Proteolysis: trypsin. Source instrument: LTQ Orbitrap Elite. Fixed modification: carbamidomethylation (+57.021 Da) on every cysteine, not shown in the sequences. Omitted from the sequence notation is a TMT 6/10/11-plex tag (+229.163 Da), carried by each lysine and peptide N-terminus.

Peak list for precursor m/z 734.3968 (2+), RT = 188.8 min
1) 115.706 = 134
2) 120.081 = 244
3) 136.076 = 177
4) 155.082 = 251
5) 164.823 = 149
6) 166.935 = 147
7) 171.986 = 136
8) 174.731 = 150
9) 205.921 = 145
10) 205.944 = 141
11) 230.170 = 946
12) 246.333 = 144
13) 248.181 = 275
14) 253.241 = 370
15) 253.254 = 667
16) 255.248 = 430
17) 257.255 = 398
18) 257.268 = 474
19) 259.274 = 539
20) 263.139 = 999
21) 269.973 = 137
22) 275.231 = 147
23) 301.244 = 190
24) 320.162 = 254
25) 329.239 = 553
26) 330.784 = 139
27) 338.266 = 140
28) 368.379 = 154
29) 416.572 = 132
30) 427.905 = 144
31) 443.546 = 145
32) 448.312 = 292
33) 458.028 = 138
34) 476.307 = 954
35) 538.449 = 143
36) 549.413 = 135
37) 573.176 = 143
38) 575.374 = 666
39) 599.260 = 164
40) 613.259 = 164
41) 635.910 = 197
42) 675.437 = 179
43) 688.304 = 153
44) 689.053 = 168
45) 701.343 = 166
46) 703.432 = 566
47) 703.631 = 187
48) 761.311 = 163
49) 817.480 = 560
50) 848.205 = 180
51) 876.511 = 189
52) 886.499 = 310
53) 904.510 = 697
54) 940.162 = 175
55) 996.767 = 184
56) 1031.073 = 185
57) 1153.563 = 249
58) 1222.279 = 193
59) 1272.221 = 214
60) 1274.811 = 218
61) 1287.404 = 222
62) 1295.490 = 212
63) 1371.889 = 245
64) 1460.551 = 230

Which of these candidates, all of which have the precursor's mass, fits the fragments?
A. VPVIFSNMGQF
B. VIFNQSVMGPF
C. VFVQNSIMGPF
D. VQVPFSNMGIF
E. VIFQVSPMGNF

C, VFVQNSIMGPF.

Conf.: very strong
What each peak is: 263.139 [y2], 320.162 [y3], 329.239 [b1], 476.307 [b2], 575.374 [b3], 703.432 [b4], 817.480 [b5], 904.510 [b6], 886.499 [b6-H2O], 301.244 [a1], 448.312 [a2], 675.437 [a4], 876.511 [a6], 120.081 [immonium F], 230.170 [cleaved tag]